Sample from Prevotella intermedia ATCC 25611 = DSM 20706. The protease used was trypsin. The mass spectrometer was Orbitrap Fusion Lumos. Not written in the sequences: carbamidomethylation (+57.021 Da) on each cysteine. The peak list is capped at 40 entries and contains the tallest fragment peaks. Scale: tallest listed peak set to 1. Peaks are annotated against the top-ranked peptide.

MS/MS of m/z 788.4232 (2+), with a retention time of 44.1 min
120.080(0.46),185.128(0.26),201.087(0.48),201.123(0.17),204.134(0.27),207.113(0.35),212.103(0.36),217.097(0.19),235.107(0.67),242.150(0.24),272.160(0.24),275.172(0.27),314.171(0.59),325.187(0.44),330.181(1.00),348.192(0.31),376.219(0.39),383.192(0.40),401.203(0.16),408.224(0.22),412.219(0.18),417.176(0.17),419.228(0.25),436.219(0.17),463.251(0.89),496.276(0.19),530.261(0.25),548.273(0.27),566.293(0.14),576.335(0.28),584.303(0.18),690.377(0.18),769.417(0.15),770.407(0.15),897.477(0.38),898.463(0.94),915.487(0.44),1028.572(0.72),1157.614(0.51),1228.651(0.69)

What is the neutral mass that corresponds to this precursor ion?
Using (m/z − 1.00728) × 2, the mass is 1574.832 Da.

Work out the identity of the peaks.
204.134  y2 +GK
275.172  y3 +A
376.219  y4 +T
463.251  y5 +S
576.335  y6 +I
690.377  y7 +N
915.487  y9 +QP
1028.572  y10 +L
1157.614  y11 +E
1228.651  y12 +A
235.107  b2 +FS
348.192  b3 +I
419.228  b4 +A
548.273  b5 +E
769.417  y8-H2O
770.407  y8-NH3
897.477  y9-H2O
898.463  y9-NH3
217.097  b2-H2O
330.181  b3-H2O
530.261  b5-H2O
207.113  a2
185.128  IA internal
201.087  AE internal
201.123  SI internal
212.103  PN internal
242.150  LQ internal
272.160  SIA internal
314.171  IAE internal
325.187  PNI internal
401.203  SIAE internal
412.219  PNIS internal
584.303  PNISTA internal
120.080  F immonium

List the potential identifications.
FSIAELQPNISTAGK
Confidence in the match: confident, 99%

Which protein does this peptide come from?
Hemin-binding protein (PIOMA14_I_1548, A0A0S3UKL2), residues 277 to 291 (not unique: other genes encoding it, 11).